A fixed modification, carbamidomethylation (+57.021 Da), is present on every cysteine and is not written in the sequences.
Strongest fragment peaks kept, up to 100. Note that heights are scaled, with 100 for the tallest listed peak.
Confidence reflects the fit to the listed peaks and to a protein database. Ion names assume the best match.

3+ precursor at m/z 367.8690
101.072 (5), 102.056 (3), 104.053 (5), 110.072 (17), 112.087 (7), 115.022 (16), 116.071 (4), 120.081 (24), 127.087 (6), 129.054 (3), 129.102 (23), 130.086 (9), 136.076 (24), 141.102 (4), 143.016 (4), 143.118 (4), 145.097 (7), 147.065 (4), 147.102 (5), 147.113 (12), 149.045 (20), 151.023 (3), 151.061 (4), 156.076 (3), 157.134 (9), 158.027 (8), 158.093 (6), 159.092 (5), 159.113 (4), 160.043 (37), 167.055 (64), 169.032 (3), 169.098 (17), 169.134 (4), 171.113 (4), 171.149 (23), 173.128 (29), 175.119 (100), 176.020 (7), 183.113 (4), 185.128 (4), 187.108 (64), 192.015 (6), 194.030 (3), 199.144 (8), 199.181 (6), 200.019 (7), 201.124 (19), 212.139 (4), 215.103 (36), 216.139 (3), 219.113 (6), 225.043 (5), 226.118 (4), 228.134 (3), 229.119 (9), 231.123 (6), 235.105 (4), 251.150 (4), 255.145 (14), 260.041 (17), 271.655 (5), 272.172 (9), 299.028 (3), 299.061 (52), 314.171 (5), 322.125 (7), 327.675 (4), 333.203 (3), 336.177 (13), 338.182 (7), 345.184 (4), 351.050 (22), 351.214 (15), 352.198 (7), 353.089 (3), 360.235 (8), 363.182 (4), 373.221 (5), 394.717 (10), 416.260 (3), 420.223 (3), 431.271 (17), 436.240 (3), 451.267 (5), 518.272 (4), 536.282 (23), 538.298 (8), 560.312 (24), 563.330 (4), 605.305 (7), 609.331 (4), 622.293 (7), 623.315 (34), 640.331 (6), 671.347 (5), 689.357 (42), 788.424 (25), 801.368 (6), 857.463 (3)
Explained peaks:
| m/z | ion |
|---|---|
| 102.056 | immonium E |
| 112.087 | immonium R-NH3 |
| 158.093 | y1-NH3 |
| 175.119 | y1 |
| 187.108 | a2 |
| 215.103 | b2 |
| 216.139 | y4++ |
| 271.655 | y5-H2O++ |
| 314.171 | b3 |
| 336.177 | y6-H2O++ |
| 345.184 | y6++ |
| 360.235 | y3 |
| 394.717 | y7++ |
| 431.271 | y4 |
| 560.312 | y5 |
| 671.347 | y6-H2O |
| 689.357 | y6 |
| 788.424 | y7 |
Assignment: VDVVEEAGKR
Confidence: very high
Mods: none
Formula: C46H80N14O17
Theoretical neutral mass: 1100.5826 Da
Precursor mass error: +2.3 ppm
Matched intensity: 32%
Organism: Chlamydomonas reinhardtii
Precursor neutral mass: 1100.585 Da
Order not fixed by the main ion series: V1-D2, G8-K9

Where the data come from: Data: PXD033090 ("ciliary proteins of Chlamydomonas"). Sample from Chlamydomonas reinhardtii. Sample conditions: strain: 21gr (CC-1690, mt+); genotype: wild type; material: cilia. The enzyme used for digestion was trypsin. The instrument in this experiment was Q Exactive HF; ions were fragmented by HCD.